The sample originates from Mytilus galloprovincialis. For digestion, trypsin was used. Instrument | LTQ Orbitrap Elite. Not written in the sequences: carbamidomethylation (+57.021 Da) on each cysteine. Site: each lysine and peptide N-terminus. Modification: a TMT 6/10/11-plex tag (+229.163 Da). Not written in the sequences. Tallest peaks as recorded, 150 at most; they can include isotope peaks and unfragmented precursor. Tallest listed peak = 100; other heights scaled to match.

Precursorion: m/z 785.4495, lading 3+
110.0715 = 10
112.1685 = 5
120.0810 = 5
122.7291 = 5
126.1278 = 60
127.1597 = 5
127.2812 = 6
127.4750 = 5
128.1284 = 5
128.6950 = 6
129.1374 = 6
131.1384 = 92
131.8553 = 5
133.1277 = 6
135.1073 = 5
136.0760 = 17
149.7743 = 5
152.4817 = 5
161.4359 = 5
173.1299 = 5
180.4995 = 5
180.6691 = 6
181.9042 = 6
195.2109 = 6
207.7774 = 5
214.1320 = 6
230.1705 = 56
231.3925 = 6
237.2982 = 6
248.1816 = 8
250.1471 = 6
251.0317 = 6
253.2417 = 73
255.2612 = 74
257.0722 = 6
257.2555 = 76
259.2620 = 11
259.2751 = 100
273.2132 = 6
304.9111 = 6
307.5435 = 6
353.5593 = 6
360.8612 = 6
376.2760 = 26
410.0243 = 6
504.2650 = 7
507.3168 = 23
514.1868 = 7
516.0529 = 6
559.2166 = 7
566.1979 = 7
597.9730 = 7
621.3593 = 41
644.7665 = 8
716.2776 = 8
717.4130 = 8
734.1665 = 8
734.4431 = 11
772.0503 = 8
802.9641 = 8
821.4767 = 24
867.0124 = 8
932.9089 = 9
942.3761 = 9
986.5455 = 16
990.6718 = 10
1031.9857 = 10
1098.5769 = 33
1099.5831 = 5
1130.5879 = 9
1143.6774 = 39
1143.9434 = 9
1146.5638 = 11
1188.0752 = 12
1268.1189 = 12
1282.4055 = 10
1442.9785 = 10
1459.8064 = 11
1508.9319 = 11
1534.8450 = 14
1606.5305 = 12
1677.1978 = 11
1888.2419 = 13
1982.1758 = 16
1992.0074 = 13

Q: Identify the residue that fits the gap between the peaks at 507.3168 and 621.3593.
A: The gap equals 114.0425 and corresponds to asparagine (N), which has a residue mass of 114.0429.

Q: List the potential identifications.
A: AKELQDIYNSINMK
Match probability: 99%

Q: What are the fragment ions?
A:
- 126.1278: reporter
- 128.1284: reporter
- 129.1374: reporter
- 131.1384: reporter
- 136.0760: immonium Y
- 230.1705: whole tag
- 273.2132: a1
- 376.2760: y1
- 507.3168: y2
- 621.3593: y3
- 717.4130: y4-NH3
- 734.4431: y4
- 821.4767: y5
- 1098.5769: y7
- 1099.5831: y7 13C
- 1143.6774: b6

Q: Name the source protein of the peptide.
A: Ubiquitin-like domain-containing protein (MGAL_10B019503, A0A8B6FCP3), residues 576 to 589.

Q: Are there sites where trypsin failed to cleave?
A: 1 missed: after K2.

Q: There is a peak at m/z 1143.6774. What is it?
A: m/z 1143.6774 = b6; the first 6 residues (AKELQD), charge 1+.